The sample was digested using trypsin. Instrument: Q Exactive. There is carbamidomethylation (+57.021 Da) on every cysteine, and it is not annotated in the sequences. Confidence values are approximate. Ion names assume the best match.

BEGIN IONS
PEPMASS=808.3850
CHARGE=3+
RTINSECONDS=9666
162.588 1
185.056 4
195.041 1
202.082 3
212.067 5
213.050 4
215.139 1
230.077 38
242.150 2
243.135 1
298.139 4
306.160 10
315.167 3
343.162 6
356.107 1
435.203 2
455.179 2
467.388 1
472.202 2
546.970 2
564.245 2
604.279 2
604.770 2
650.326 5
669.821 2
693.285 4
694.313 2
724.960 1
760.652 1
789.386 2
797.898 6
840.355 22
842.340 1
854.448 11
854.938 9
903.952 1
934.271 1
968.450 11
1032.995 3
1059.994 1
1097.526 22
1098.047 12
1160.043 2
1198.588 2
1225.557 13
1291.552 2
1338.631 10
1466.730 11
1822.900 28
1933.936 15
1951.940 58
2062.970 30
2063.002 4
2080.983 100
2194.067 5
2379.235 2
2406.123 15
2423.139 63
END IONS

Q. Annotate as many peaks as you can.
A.
| m/z | ion |
|---|---|
| 202.082 | a2 |
| 212.067 | b2-H2O |
| 213.050 | b2-NH3 |
| 215.139 | internal IE-CO |
| 230.077 | b2 |
| 242.150 | internal LQ |
| 243.135 | internal IE |
| 306.160 | y2 |
| 315.167 | a3 |
| 343.162 | b3 |
| 435.203 | y3 |
| 455.179 | b4-NH3 |
| 472.202 | b4 |
| 564.245 | y4 |
| 604.279 | y9-H2O(2+) |
| 604.770 | y9-NH3(2+) |
| 669.821 | y10(2+) |
| 693.285 | y5 |
| 789.386 | y12-NH3(2+) |
| 797.898 | y12(2+) |
| 840.355 | y6 |
| 854.448 | y13(2+) |
| 968.450 | y7 |
| 1097.526 | y17(2+) |
| 1198.588 | b10 |
| 1225.557 | y9 |
| 1338.631 | y10 |
| 1466.730 | y11 |
| 1822.900 | y14 |
| 1933.936 | y15-H2O |
| 1951.940 | y15 |
| 2062.970 | y16-H2O |
| 2080.983 | y16 |
| 2194.067 | y17 |
| 2423.139 | p |

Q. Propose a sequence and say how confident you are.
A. DNIEEDLQKLQEKFEEEMR, confident, 99%